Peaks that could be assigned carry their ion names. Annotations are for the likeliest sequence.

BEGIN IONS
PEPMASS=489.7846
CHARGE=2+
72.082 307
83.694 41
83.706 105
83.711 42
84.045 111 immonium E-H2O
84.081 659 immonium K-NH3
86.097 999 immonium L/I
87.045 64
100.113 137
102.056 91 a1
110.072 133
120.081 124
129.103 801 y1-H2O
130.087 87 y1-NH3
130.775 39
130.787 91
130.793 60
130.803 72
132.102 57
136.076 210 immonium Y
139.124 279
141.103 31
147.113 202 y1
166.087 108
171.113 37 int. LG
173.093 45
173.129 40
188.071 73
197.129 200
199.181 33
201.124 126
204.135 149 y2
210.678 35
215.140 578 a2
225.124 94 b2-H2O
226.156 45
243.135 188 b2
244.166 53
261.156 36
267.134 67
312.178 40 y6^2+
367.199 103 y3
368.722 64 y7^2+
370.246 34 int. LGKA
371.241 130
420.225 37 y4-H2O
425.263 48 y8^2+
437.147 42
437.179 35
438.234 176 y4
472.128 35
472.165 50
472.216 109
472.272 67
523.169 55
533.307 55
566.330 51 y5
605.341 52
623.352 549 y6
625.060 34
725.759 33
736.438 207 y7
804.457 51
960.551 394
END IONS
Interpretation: ELLGKAYGK
Probability correct: 99%
Molecular formula: C45H75N11O13 | Theoretical neutral mass: 977.5546 Da | Mass error: +0.1 ppm | Explained intensity: 61% | Backbone bonds with an ion: 8 of 8 | Order not fixed by the main ion series: none

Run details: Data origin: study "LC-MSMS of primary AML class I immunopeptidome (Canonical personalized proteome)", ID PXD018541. The sample was taken from Homo sapiens. Recorded for this sample: material: leukemic blasts; clinical group: acute myeloid leukemia; extract: MHC class I peptides. The peptides went into the measurement without being digested by a protease. Instrument | Q Exactive HF.